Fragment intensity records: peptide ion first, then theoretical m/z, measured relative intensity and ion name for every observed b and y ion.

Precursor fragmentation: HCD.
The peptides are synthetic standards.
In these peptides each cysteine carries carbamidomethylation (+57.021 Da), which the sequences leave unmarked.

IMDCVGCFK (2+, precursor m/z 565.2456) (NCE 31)
885.359|100% "y7"
511.233|53% "y4"
1016.400|39% "y8"
770.332|28% "y6"
294.181|20% "y2"
610.302|19% "y5"
454.212|17% "y3"
147.113|17% "y1"
245.132|15% "b2"
360.159|13% "b3"
508.704|4% "y8++"
520.189|1% "b4"
443.183|1% "y7++"
385.670|1% "y6++"
619.258|1% "b5"

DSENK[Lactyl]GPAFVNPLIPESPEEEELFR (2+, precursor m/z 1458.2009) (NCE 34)
1361.622|100% "y11"
175.119|27% "y1"
564.314|18% "y4"
1048.495|13% "y8"
646.268|12% "b5"

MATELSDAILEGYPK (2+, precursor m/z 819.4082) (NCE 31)
819.461|100% "y7"
203.085|19% "b2"
1092.557|18% "y10"
244.166|18% "y2"
147.113|11% "y1"
464.250|10% "y4"
706.377|10% "y6"
304.133|9% "b3"
433.175|7% "b4"
1205.641|6% "y11"
1005.525|5% "y9"
890.498|5% "y8"
593.293|4% "y5"
1334.684|4% "y12"
407.229|3% "y3"
546.259|3% "b5"
1435.731|2% "y13"
932.439|2% "b9"
1045.523|1% "b10"
1506.769|1% "y14"
1174.566|1% "b11"
633.291|1% "b6"
1231.588|1% "b12"

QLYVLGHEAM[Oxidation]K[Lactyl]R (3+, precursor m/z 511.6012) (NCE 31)
515.261|100% "y8++"
175.119|91% "y1"
458.719|40% "y7++"
430.208|32% "y6++"
722.350|29% "y5"
564.795|27% "y9++"
646.327|25% "y10++"
506.267|24% "b9++"
593.308|20% "y4"
916.431|18% "y7"
242.150|14% "b2"
522.270|12% "y3"
1029.515|12% "y8"
859.409|10% "y6"
297.157|6% "y4++"
702.869|1% "y11++"
1128.583|1% "y9"

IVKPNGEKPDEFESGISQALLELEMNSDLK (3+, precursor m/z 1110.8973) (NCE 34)
1191.593|100% "y10"
1078.509|77% "y9"
949.466|76% "y8"
1304.677|60% "y11"
836.382|52% "y7"
707.339|51% "y6"
1483.743|50% "b13"
213.160|47% "b2"
1375.714|42% "y12"
260.197|35% "y2"
1590.804|30% "y14"
147.113|28% "y1"
462.256|26% "y4"
1592.790|19% "b29++"
1503.772|15% "y13"
1070.550|10% "b20++"
375.224|9% "y3"
1760.910|8% "y16"
341.255|7% "b3"

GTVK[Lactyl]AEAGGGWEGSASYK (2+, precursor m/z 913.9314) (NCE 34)
1098.485|100% "y11"
1369.602|98% "y14"
1169.522|95% "y12"
1298.565|75% "y13"
612.299|65% "y6"
1041.464|36% "y10"
147.113|33% "y1"
468.245|32% "y4"
741.341|32% "y7"
984.442|29% "y9"
397.208|28% "y3"
555.277|22% "y5"
258.145|19% "b3"
310.176|19% "y2"
785.363|19% "y15++"
927.421|17% "y8"
1569.718|14% "y15"
159.076|10% "b2"

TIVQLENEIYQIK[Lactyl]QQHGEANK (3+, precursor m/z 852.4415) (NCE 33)
215.139|100% "b2"
1111.549|32% "y9"
1112.566|28% "b18++"
147.113|27% "y1"
911.433|26% "y8"
1515.755|24% "y12"
1224.633|23% "y10"
1352.692|19% "y11"
314.207|17% "b3"
655.316|17% "y6"
261.156|13% "y2"
758.381|11% "y12++"
1000.987|10% "y16++"